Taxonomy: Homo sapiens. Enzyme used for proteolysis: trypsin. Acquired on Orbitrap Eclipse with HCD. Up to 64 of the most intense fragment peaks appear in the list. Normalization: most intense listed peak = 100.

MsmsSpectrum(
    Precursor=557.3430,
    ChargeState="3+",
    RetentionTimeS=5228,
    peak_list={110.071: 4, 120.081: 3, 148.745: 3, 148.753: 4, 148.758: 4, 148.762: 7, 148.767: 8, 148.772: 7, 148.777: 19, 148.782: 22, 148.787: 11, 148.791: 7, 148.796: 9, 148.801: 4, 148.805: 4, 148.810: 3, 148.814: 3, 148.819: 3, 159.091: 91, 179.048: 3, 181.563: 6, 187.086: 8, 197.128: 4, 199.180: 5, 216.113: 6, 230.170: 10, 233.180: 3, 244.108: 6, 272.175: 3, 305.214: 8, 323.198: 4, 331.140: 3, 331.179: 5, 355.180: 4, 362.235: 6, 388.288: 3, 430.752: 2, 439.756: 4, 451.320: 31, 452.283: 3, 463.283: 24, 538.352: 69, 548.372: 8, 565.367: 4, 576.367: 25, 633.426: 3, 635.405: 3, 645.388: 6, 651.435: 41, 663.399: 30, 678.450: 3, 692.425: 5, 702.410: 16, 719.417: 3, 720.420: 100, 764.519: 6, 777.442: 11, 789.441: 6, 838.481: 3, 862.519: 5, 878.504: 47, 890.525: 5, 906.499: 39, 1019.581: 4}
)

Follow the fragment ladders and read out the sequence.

Charge 3+ and m/z 557.3430 put the neutral mass of the precursor at 1669.007 Da.

Starting from water plus a proton (19.018), the y series reads from the C-terminus:
y1 451.320: +432.302 = K(+304.21)
y2 538.352: +87.032 = S
y3 651.435: +113.083 = L/I
y4 764.519: +113.084 = L/I
Difference between MH+ and the last y ion: 905.50 = a gap, left open

b series (read from the N-terminus; start 1.007, a proton):
b1 362.235: +361.228 = G with the terminal +304.21
b2 463.283: +101.048 = T
b3 576.367: +113.084 = L/I
b4 663.399: +87.032 = S
b5 720.420: +57.021 = G
b6 906.499: +186.079 = W
b7 1019.581: +113.082 = L/I
Subtracting water and the last b ion from MH+: 632.42 = a gap, left open

[+304.2071]-GTLSGWILSK[+304.2071] is the matched peptide, and its calculated mass is 1669.006 Da. The mass differences alone cannot distinguish L from I.

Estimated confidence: confident, 99%
Peak annotations:
imm. W 159.091
int(GW-CO) 216.113
int(GW) 244.108
whole tag 305.214
int(SGW) 331.140
b1+ 362.235
y1+ 451.320
b2+ 463.283
y2+ 538.352
a3+ 548.372
b3+ 576.367
y3-H2O+ 633.426
a4+ 635.405
b4-H2O+ 645.388
y3+ 651.435
b4+ 663.399
a5+ 692.425
b5-H2O+ 702.410
b5+ 720.420
y4+ 764.519
a6+ 878.504
b6+ 906.499
b7+ 1019.581